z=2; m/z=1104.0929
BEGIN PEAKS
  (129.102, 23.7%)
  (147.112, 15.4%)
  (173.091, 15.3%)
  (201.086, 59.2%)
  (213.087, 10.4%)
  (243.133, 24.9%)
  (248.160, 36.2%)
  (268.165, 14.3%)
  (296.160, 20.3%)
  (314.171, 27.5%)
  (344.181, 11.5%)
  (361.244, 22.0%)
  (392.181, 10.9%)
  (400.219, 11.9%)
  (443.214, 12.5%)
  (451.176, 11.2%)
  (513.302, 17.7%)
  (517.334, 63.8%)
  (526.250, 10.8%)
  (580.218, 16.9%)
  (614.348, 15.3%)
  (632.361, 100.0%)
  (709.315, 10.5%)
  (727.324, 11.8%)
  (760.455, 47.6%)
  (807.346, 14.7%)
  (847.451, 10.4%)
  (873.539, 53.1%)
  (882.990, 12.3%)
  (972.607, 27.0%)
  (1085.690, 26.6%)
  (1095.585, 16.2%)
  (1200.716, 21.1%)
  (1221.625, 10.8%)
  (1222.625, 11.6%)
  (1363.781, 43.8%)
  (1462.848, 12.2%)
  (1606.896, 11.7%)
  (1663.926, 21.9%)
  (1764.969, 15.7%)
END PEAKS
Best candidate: EALETGGSVYDLVLKN[Deamidated]GVLTK - high
Mods: deamidation on N16 | Molecular formula: C98H163N23O34 | Theoretical neutral mass: 2206.1733 Da | Error: -0.9 ppm | Intensity explained: 86% | Cleavages seen: 17 of 20 | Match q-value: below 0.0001 | Measured neutral mass: 2206.171 Da
What each peak is: 147.11 y1, 248.16 y2, 361.24 y3, 517.33 y5, 632.36 y6, 760.46 y7, 873.54 y8, 972.61 y9, 1085.69 y10, 1200.72 y11, 1363.78 y12, 1462.85 y13, 1606.90 y15, 1663.93 y16, 1764.97 y17, 882.99 y17 2+, 201.09 b2, 314.17 b3, 443.21 b4, 129.10 y1-H2O, 614.35 y6-H2O, 296.16 b3-H2O, 526.25 b5-H2O, 727.32 b8-H2O, 173.09 a2, 1095.59 precursor-NH3 2+, 243.13 LE internal, 344.18 LET internal, 392.18 YDL internal, 400.22 KN[Deamidated]GV internal

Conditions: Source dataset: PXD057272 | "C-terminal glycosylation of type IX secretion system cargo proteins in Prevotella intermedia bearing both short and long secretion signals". The sample originates from Prevotella intermedia ATCC 25611 = DSM 20706. Experimental condition: strain: ATCC 25611; medium: brain-heart infusion and tryptic soy broth with hemin, vitamin K and cysteine; time: 24 h growth. The digesting enzyme was trypsin. Instrument = Orbitrap Fusion Lumos.